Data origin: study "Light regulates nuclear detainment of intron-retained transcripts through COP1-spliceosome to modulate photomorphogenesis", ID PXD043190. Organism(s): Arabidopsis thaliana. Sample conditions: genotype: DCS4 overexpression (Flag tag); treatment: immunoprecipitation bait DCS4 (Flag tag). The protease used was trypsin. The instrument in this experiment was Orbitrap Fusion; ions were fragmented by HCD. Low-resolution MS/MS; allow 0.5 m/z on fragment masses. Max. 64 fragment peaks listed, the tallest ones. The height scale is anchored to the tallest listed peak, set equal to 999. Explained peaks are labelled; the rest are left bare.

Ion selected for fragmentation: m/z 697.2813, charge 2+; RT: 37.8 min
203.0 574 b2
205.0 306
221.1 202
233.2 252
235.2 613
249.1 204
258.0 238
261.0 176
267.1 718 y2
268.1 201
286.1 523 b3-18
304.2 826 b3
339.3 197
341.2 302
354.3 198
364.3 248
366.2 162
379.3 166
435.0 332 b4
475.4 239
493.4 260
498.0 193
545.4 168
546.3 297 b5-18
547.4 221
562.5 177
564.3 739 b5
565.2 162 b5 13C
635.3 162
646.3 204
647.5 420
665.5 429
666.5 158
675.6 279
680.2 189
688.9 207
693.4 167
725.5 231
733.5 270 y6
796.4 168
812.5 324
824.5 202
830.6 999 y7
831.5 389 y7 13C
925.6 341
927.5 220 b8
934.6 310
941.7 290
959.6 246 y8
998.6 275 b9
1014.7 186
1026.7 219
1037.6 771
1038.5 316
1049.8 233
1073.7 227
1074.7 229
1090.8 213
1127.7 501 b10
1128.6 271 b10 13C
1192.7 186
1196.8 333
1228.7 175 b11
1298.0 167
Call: SDTMEPHEAETF (0.99)
Calculated mass: 1392.5504 Da
Bonds covered: 9 of 11
Neutral mass: 1392.548 Da
Residues the ladder does not order: S1-D2, H7-E8